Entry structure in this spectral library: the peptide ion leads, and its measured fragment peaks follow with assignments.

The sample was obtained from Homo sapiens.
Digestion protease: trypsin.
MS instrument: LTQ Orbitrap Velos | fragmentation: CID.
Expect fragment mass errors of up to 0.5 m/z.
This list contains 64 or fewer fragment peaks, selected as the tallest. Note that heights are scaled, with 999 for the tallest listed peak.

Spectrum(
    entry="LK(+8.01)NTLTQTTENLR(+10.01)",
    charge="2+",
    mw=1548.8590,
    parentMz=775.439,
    data=[(477.26,78),(478.16,100),(544.80,74),(573.74,85),(597.42,98),(603.23,86),(605.23,84),(616.31,72),(629.04,76),(633.48,74),(642.12,176),(643.47,126),(661.51,76,"b6-H2O"),(666.94,184),(669.35,125),(686.85,104),(688.26,106),(694.31,79),(705.22,147),(707.23,99),(708.23,162),(709.48,73),(714.78,81),(715.47,96),(718.84,241,"y12++"),(723.36,336),(725.47,72,"y6-H2O"),(731.54,92),(735.04,113),(738.90,133),(739.74,196),(740.56,438),(742.30,126),(743.56,451,"y6"),(744.60,245,"y6 M+1"),(746.50,99),(747.32,101),(748.29,165),(825.60,88),(844.17,153),(852.87,182),(853.62,263),(862.34,89),(871.40,158,"y7"),(872.42,141),(904.56,100),(929.06,81),(954.38,157),(958.94,163),(969.35,78),(970.65,77),(971.54,111),(972.45,999,"y8"),(973.36,219,"y8 M+1"),(1023.67,75),(1041.28,112),(1085.62,163,"y9"),(1086.59,163),(1106.84,85),(1186.51,218,"y10"),(1282.61,79,"y11-H2O"),(1283.48,97),(1300.56,308,"y11"),(1301.66,311,"y11 M+1")]
)
How sure: very high, 99%

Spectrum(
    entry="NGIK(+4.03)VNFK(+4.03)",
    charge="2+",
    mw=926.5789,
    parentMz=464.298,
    data=[(133.15,49,"y1-H2O"),(151.23,62,"y1"),(155.10,50,"b2-NH3"),(172.02,126,"b2"),(226.24,68),(240.12,53),(267.24,53,"b3-H2O"),(268.12,104,"b3-NH3"),(280.26,42,"y2-H2O"),(285.19,269,"b3"),(298.27,167,"y2"),(313.70,55),(322.36,135,"y5++"),(355.33,47),(378.52,100),(379.28,54),(383.29,56),(395.27,54,"y3-NH3"),(400.35,51),(407.19,601,"y7++"),(407.95,293),(411.10,67),(412.32,392,"y3"),(413.25,59,"y3 M+1"),(415.97,43),(424.96,46),(429.16,115),(431.08,191),(433.23,55),(437.52,58),(438.44,122),(476.34,50),(481.29,58),(493.25,112,"y4-H2O"),(494.24,93),(498.25,48,"b5-H2O"),(499.27,70,"b5-NH3"),(510.25,97),(511.26,835,"y4"),(512.29,340,"y4 M+1"),(515.29,45),(516.28,87,"b5"),(613.29,74,"b6-NH3"),(625.38,139,"y5-H2O"),(626.39,146,"y5-NH3"),(627.28,42,"y5-NH3 M+1"),(630.36,111,"b6"),(642.36,268),(643.41,999,"y5"),(644.38,500,"y5 M+1"),(645.32,51),(742.34,56),(743.39,50),(756.44,122,"y6"),(757.53,105),(759.41,44,"b7-H2O"),(760.37,114,"b7-NH3"),(761.39,59,"b7-NH3 M+1"),(777.41,111,"b7"),(778.42,90),(795.51,77,"y7-H2O"),(796.56,56),(797.45,45),(813.60,47,"y7")]
)
How sure: very high, 99%

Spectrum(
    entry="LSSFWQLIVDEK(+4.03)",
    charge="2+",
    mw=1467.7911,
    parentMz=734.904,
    data=[(262.31,167),(280.23,211,"y2"),(394.27,131),(395.23,337,"y3"),(396.32,115,"y3 M+1"),(403.20,126),(417.29,131,"b4-H2O"),(494.18,486,"y4"),(495.19,159,"y4 M+1"),(517.57,148),(593.18,108,"a5"),(603.16,140,"b5-H2O"),(606.30,126),(607.33,675,"y5"),(608.30,268,"y5 M+1"),(621.15,170,"b5"),(625.65,417),(626.35,214),(655.15,156),(670.53,115),(696.23,127),(699.33,286),(755.48,117),(764.51,141),(787.59,134),(791.03,102),(812.23,161),(830.36,130),(831.44,400,"y7-NH3"),(832.44,194,"y7-NH3 M+1"),(834.62,127),(840.41,143),(844.36,153,"b7-H2O"),(845.41,160,"b7-NH3"),(847.43,256),(848.48,760,"y7"),(849.42,423,"y7 M+1"),(858.75,114),(861.63,208),(862.43,208),(863.47,141),(872.72,274),(873.67,211),(892.21,121),(896.04,289),(897.01,240),(900.90,118),(904.29,104),(912.94,380),(918.32,118),(922.19,136),(957.64,127),(958.36,118),(975.42,218,"b8"),(1033.44,202),(1034.45,999,"y8"),(1035.49,591,"y8 M+1"),(1074.57,194,"b9"),(1181.59,142,"y9"),(1182.55,152),(1268.64,294,"y10"),(1269.55,200,"y10 M+1"),(1355.50,140,"y11"),(1365.40,124)]
)
How sure: very high, 99%